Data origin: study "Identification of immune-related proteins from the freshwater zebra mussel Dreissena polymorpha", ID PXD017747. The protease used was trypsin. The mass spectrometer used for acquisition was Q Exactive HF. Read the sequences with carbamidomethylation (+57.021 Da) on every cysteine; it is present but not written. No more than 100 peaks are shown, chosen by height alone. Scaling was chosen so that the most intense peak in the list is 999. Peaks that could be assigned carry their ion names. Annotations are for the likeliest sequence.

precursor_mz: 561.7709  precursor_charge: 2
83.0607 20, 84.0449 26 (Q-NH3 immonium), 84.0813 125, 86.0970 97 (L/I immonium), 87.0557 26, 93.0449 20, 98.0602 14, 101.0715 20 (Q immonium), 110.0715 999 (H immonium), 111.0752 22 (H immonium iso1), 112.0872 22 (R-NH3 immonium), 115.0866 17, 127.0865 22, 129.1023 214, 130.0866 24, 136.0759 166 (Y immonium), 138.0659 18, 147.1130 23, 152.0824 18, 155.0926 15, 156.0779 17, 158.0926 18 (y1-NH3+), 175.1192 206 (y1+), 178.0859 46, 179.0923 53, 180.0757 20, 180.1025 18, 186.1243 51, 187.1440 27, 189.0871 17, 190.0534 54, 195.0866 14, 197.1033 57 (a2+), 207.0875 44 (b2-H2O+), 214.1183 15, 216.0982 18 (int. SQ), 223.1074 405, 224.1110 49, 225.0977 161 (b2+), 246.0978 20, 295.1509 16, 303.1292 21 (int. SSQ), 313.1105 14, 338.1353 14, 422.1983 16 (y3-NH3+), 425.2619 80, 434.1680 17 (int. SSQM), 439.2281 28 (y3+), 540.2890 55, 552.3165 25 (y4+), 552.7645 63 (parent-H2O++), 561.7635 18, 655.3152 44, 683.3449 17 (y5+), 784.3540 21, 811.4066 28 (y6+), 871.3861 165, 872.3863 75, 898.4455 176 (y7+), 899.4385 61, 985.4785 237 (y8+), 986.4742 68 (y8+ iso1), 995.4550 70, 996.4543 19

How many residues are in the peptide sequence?
The peptide has 9 residues.

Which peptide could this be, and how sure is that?
HSSQMIYTR
ID confidence: firm, 99%
Alternative assignments: -

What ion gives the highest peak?
The ion observed at m/z 110.0715 is H immonium. It represents the immonium ion of histidine.